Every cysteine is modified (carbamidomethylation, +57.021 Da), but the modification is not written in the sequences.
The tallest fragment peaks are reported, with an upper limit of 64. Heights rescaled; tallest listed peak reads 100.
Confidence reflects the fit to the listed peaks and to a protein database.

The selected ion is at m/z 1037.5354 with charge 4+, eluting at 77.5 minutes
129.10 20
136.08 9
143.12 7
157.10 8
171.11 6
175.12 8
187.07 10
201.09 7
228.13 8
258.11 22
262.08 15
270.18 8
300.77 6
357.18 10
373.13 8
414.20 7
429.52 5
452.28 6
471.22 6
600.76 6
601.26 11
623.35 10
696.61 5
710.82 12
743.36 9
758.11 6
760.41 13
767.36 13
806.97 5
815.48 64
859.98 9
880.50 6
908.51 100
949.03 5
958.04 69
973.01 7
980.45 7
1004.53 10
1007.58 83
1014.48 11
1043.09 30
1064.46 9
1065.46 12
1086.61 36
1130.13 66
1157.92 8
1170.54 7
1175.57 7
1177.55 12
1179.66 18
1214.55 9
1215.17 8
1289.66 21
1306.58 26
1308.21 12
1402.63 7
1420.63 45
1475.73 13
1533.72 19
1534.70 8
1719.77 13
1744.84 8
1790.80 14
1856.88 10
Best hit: (+42.01)-ILTVEDHYYEGGIGEAVSSAVVGEPGITVTHLAVNRVPR
Conf.: fairly high, 90%
Chemical formula: C184H292N50O59
Share of listed intensity explained: 58%
Cleavages seen: 11 of 38
Source protein: Transketolase (TKT, P29401)
Protein positions: 556-594
Neutral mass: 4146.112 Da
Order taken from the database: I1-I13, G14-E15, G23-E24, P25-P38
Labelled peaks:
129.10 int VG-28
136.08 imm. Y
143.12 int GI-28
157.10 int VG
171.11 int GI
175.12 y1
187.07 int EG
201.09 int EA
228.13 int GGI
258.11 int GEA
270.18 int AVV
357.18 int EGGI
806.97 y15-17^2
815.48 y15^2
908.51 y17^2
958.04 y18^2
1007.58 y19^2
1043.09 y20^2
1086.61 y21^2
1130.13 y22^2
1179.66 y23^2
1215.17 y24^2
1308.21 y26^2

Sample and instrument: This one is from Homo sapiens. Recorded for this sample: clinical group: histologically normal; time: fetal; material: testis; extract: basic reversed-phase peptide fractionation; method: basic reversed-phase fractionation, LTQ Orbitrap Elite; fraction: 21. Proteins were cut into peptides with trypsin. The peptide ions were fragmented by HCD.